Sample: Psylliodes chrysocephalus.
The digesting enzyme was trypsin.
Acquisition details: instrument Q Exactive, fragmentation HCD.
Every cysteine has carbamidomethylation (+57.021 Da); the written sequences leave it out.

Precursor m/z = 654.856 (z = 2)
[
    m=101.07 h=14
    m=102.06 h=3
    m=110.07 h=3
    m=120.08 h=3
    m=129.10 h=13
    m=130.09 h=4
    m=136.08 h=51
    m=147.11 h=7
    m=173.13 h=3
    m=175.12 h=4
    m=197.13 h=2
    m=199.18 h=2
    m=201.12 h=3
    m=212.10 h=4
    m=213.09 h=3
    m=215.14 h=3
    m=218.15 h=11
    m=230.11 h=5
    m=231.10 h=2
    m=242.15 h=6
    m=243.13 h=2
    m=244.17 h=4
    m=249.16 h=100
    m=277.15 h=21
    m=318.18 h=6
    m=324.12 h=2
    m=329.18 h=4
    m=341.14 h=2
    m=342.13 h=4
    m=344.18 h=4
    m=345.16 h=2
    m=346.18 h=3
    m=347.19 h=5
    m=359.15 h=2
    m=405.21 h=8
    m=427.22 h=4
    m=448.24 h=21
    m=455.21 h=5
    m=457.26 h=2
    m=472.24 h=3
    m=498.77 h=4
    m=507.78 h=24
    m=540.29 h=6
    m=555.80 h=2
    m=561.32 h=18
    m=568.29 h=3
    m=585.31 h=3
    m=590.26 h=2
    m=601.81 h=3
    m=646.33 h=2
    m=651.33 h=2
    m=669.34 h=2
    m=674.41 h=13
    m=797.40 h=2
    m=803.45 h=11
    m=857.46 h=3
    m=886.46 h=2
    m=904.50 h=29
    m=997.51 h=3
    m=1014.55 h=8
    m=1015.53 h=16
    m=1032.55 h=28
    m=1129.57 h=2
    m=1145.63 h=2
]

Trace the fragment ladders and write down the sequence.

A neutral mass of 1307.697 Da follows from the precursor at m/z 654.856 with charge 2+.

y ions in order from the C-terminus, measured from water plus a proton (19.018):
y1 147.11: +128.09 = K
y2 218.15: +71.04 = A
y3 347.19: +129.04 = E
y4 448.24: +101.05 = T
y5 561.32: +113.08 = L/I
y6 674.41: +113.09 = L/I
y7 803.45: +129.04 = E
y8 904.50: +101.05 = T
y9 1032.55: +128.05 = Q
y10 1145.63: +113.08 = L/I
What remains between the final y ion and the whole peptide (MH+)? 163.07 = Y

The b ions, taken from the N-terminus, build up from a proton (1.007):
b2 277.15: +276.14 = a gap that fits L/I + Y (order open)
b3 405.21: +128.06 = Q

With a calculated mass of 1307.697 Da, YIQTEIITEAK is the matched peptide. The ladders do not distinguish L from I.

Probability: 0.99
Fragment assignments: y1 +K 147.11; y2 +A 218.15; y3 +E 347.19; y4 +T 448.24; y5 +I 561.32; y6 +I 674.41; y7 +E 803.45; y8 +T 904.50; y9 +Q 1032.55; y10 +I 1145.63; b2 +YI 277.15; b3 +Q 405.21; y1-H2O 129.10; y1-NH3 130.09; y2-NH3 201.12; y3-H2O 329.18; y9-H2O 1014.55; y9-NH3 1015.53; y9-H2O²⁺ 507.78; a2 249.16; int(IT-H2O) 197.13; int(QT-H2O) 212.10; int(TE-H2O) 213.09; int(IT) 215.14; int(QT) 230.11; int(TE) 231.10; int(IQ) 242.15; int(EI) 243.13; int(QTE-H2O) 341.14; int(TEI) 344.18; int(QTE) 359.15; int(TEII) 457.26; int(IQTE) 472.24; imm(Q) 101.07; imm(E) 102.06; imm(Y) 136.08